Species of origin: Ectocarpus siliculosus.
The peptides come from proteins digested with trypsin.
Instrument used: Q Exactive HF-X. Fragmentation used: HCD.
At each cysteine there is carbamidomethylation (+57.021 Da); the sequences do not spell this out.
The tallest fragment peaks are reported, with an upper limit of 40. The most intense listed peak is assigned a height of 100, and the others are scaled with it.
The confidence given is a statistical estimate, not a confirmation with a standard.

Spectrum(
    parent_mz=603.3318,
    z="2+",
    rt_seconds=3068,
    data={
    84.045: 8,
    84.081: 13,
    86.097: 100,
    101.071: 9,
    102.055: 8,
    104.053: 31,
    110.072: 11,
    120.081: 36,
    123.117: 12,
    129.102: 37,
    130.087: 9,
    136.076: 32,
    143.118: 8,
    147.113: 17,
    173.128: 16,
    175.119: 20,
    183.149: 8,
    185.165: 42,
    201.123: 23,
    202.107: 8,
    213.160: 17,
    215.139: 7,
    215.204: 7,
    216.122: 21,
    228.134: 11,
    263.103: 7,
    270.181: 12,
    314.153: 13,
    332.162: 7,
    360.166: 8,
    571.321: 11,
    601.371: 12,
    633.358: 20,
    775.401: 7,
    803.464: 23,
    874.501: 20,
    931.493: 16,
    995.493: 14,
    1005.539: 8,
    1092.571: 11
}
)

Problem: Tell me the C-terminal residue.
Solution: Lysine (K).

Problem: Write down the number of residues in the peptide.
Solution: 12 residues in total.

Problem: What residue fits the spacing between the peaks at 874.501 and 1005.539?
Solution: The residue mass of methionine (M) is 131.040, which matches the gap of 131.038.

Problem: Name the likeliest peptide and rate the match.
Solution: ISMAGITTANVK
Confidence: very strong

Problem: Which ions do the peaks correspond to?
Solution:
m/z 84.081: immonium K-NH3
m/z 86.097: immonium L/I
m/z 104.053: immonium M
m/z 129.102: y1-H2O+
m/z 130.087: y1-NH3+
m/z 147.113: y1+
m/z 173.128: a2+
m/z 201.123: b2+
m/z 215.139: int. IT
m/z 314.153: b3-H2O+
m/z 332.162: b3+
m/z 633.358: y6+
m/z 775.401: b8+
m/z 803.464: y8+
m/z 874.501: y9+
m/z 1005.539: y10+
m/z 1092.571: y11+

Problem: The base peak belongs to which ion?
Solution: The peak at m/z 86.097 belongs to immonium L/I, i.e. the immonium ion of leucine or isoleucine.

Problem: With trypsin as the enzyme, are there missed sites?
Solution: None were missed.

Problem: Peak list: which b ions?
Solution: b2, b3 and b8.